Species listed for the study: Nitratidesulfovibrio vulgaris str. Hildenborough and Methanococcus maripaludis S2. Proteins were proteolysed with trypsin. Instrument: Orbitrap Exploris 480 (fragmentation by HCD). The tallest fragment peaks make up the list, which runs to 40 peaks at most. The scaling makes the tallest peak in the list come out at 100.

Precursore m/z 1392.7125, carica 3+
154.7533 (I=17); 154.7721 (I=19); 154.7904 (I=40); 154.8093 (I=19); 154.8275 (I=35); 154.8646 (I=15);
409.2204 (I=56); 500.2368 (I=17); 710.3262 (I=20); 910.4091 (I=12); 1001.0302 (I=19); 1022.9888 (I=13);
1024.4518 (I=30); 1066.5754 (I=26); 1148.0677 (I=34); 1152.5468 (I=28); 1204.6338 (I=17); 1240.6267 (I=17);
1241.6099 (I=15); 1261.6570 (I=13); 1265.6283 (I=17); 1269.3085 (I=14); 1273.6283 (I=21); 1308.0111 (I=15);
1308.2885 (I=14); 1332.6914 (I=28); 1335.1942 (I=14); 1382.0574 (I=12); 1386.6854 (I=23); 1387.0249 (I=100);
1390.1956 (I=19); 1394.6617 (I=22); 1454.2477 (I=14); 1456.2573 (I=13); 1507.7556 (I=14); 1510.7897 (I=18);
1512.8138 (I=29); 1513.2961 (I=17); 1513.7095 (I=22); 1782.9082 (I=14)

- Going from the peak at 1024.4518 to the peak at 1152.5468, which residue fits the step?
  The gap amounts to 128.0950; the matching residue is lysine (K) at residue mass 128.0950.

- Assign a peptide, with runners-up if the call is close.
  AALDELENNSVLKDALGKHIFENFIEIKNAEWDSFR, 99%

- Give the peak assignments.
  {"parent-NH3+++": 1387.0249, "y3": 409.2204, "y18++": 1148.0677, "y8": 1024.4518, "b27++": 1512.8138, "y9": 1152.5468, "y22++": 1332.6914, "b20++": 1066.5754, "parent-H2O+++": 1386.6854, "y11": 1394.6617, "y5": 710.3262, "b19-H2O++": 1001.0302, "y23++": 1390.1956, "y25++": 1510.7897, "b22++": 1204.6338, "y10": 1265.6283, "b5": 500.2368, "y20++": 1240.6267, "b24++": 1335.1942, "y12": 1507.7556, "y24++": 1454.2477, "b26++": 1456.2573, "b23++": 1261.6570, "y16++": 1022.9888, "y7": 910.4091}

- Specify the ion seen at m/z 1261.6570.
  m/z 1261.6570 is due to b23++, that is, the first 23 residues (AALDELENNSVLKDALGKHIFEN), charge 2+.